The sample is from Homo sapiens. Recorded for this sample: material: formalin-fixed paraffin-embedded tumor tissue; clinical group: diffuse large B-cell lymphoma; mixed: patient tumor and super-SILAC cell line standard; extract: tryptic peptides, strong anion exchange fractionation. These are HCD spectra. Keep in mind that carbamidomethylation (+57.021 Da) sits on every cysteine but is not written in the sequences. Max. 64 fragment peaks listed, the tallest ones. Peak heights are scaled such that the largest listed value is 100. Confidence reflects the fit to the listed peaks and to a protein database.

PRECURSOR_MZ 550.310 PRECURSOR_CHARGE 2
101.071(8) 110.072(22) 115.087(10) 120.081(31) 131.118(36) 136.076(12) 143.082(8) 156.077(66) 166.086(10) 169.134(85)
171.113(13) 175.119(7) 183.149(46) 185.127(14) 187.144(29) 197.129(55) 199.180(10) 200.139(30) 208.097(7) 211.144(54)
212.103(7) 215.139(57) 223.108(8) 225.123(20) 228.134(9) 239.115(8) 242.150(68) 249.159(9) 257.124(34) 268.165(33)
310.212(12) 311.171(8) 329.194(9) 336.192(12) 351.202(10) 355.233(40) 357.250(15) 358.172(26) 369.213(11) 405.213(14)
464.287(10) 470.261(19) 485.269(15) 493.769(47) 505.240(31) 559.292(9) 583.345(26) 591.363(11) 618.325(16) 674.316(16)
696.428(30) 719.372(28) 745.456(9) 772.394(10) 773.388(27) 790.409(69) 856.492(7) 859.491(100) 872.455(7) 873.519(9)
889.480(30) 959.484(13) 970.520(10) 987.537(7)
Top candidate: LPVATIFTTH - almost certain, 99%
Calculated mass: 1098.6073 Da
Protein: Glycogen [starch] synthase, muscle (GYS1, P13807)
Position in protein: 196-205
Taxon: Homo sapiens
Order not shown by the fragments: none
Interpreted peaks:
mz,ion
156.077,y1
257.124,y2
358.172,y3
505.240,y4
618.325,y5
719.372,y6
790.409,y7
889.480,y8
493.769,y9 2+
211.144,b2
310.212,b3
239.115,y2-H2O
772.394,y7-H2O
464.287,b5-H2O
183.149,a2
268.165,int. PVA
369.213,int. PVAT
110.072,imm(H)
120.081,imm(F)